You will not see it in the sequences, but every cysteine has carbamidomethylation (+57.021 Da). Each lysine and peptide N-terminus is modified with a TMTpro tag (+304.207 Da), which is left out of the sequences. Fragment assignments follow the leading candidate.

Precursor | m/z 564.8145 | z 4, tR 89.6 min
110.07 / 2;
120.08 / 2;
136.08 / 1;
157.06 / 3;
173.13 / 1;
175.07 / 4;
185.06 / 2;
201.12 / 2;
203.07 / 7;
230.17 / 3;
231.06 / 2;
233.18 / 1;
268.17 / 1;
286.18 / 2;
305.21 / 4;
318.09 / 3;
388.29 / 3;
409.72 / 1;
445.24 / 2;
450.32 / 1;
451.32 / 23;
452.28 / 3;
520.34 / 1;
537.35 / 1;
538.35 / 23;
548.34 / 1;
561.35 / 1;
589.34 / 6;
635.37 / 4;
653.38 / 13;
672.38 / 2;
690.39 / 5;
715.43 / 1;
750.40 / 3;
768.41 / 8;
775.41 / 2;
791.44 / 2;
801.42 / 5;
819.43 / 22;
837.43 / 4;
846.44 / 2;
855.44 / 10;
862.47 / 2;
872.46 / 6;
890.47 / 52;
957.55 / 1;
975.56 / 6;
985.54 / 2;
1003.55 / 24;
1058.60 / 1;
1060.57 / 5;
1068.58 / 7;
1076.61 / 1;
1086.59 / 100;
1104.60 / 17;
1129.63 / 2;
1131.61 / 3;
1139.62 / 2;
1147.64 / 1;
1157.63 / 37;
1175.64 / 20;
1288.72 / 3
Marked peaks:
- 110.07: imm H
- 120.08: imm F
- 173.13: int LS-CO
- 175.07: int SD-CO
- 185.06: int SD-H2O
- 201.12: int LS
- 203.07: int SD
- 231.06: int DD
- 268.17: int ALT-H2O
- 286.18: int ALT
- 305.21: cleaved tag
- 318.09: int SDD
- 451.32: y1
- 452.28: b1
- 520.34: y2-H2O
- 538.35: y2
- 561.35: a2
- 589.34: b2
- 635.37: y3-H2O
- 653.38: y3
- 672.38: b3-H2O
- 690.39: b3
- 750.40: y4-H2O
- 768.41: y4
- 791.44: a4
- 801.42: b4-H2O
- 819.43: b4
- 837.43: y5-H2O
- 855.44: y5
- 862.47: a5
- 872.46: b5-H2O
- 890.47: b5
- 975.56: a6
- 985.54: b6-H2O
- 1003.55: b6
- 1076.61: a7
- 1086.59: b7-H2O
- 1104.60: b7
- 1147.64: a8
- 1157.63: b8-H2O
- 1175.64: b8
- 1288.72: b9
Best candidate: FHTEALTALLSDDSK
Match probability: 0.99
Mods: only the fixed ones | Backbone bonds with an ion: 14 of 14 | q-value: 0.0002 | Protein match: Eukaryotic peptide chain release factor subunit 1 (Etf1, Q5U2Q7) | Position in protein: 131-145 | Taxon: Rattus norvegicus | Neutral mass: 2255.229 Da

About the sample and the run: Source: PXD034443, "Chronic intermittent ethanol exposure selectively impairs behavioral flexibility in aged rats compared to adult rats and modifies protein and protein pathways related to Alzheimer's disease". Taxon: Rattus norvegicus. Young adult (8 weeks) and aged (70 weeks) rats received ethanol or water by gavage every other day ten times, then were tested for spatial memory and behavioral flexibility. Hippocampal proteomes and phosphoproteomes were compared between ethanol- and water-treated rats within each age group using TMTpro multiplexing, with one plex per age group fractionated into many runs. The sample: material: hippocampus; time: young adult (8 weeks old at start); tmt mix: ethanol gavage and water gavage rats; fraction: 9. Proteolysis: trypsin. The mass spectrometer used for acquisition was Q Exactive HF.